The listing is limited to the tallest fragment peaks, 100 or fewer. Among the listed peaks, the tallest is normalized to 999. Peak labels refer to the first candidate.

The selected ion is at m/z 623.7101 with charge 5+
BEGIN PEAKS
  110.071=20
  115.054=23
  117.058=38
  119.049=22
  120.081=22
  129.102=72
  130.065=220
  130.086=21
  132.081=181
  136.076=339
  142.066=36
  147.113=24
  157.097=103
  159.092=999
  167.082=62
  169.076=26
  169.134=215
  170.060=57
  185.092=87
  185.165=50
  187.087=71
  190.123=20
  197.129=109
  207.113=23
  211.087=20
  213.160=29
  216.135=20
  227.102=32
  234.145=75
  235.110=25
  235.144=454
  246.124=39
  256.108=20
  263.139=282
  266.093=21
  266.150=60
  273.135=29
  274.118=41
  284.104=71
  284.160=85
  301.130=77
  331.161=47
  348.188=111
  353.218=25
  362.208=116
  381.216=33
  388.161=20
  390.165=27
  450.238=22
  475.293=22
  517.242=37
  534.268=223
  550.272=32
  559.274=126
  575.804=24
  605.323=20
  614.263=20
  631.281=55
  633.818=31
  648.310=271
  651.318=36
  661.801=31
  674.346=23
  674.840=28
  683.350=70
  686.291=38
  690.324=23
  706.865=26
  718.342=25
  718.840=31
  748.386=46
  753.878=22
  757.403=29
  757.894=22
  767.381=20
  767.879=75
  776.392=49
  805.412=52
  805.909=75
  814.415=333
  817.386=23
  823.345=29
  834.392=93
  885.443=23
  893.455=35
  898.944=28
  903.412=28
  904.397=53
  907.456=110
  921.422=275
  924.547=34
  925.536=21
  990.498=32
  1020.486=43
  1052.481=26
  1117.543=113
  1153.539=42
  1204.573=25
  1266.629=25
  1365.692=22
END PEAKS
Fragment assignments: 110.071 (immonium H), 120.081 (immonium F), 129.102 (y1-H2O), 130.086 (y1-NH3), 136.076 (immonium Y), 147.113 (y1), 157.097 (int(PS-CO)), 159.092 (immonium W), 167.082 (int(PS-H2O)), 169.134 (int(PV-CO)), 185.092 (int(PS)), 185.165 (int(VL-CO)), 197.129 (int(PV)), 213.160 (int(VL)), 216.135 (y2-H2O), 234.145 (y2), 235.144 (a2), 246.124 (int(SW-CO)), 256.108 (int(SW-H2O)), 263.139 (b2), 266.150 (int(SPV-H2O)), 273.135 (int(NW-CO)), 274.118 (int(SW)), 284.160 (int(SPV)), 301.130 (int(NW)), 331.161 (y3-NH3), 348.188 (y3), 362.208 (b3), 381.216 (int(PSPV)), 388.161 (int(SWN)), 475.293 (b4), 517.242 (y4-NH3), 534.268 (y4), 550.272 (y9-H2O++), 559.274 (y9++), 631.281 (y5-NH3), 648.310 (y5), 651.318 (y11++), 706.865 (b12++), 748.386 (b13-H2O++), 805.412 (b14-H2O++), 805.909 (b14-NH3++), 814.415 (b14++), 834.392 (y6), 898.944 (b15-NH3++), 903.412 (y7-H2O), 904.397 (y7-NH3), 907.456 (b15++), 921.422 (y7), 990.498 (b17-H2O++), 1020.486 (y8), 1117.543 (y9), 1204.573 (y10)
Leading candidate: YVVLTTKHHEGFTNWPSPVSWNWNSK
Probability: 99%
Next best: none
Mods: none
Elemental formula: C146H204N38O39
Mass error: -0.2 ppm
Order not fixed by the main ion series: Y1-V2, T5-F12, T13-N14

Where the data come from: Sample organism: Homo sapiens. Digested with trypsin. Precursor fragmentation: HCD.